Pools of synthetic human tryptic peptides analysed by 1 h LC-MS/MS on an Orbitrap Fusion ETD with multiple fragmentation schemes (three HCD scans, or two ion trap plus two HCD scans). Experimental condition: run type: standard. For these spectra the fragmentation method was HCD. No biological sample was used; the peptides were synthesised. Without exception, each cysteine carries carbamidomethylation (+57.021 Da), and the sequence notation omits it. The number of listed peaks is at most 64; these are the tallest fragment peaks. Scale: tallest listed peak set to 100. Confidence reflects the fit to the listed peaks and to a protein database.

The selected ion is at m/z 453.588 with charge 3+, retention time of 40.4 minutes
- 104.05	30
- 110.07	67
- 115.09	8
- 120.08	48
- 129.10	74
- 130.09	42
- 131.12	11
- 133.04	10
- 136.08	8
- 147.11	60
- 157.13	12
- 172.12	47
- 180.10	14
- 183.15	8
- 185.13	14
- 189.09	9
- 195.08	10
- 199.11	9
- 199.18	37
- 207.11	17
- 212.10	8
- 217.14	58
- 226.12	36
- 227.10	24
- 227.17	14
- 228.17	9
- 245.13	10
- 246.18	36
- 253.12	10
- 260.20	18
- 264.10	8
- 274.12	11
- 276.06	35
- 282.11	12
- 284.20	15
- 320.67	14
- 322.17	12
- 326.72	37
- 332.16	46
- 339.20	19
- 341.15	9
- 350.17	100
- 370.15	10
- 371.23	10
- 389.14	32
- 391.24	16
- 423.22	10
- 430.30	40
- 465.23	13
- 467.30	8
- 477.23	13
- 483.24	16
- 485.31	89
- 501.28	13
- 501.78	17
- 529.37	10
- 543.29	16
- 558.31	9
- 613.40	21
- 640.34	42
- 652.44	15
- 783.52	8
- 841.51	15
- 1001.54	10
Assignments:
ion	m/z
y1+	147.11
y2+	260.20
y4+	485.31
y5+	613.40
y7+	841.51
y8+	1001.54
y8++	501.28
b2+	245.13
y1-H2O+	129.10
y1-NH3+	130.09
y3-NH3+	371.23
y4-H2O+	467.30
a2+	217.14
internal PQI	339.20
imm. M	104.05
imm. C(cam)	133.04
ID: MLLCDIKPQIK
Reliability: 0.99
Share of listed intensity explained: 32%
Observed mass: 1357.742 Da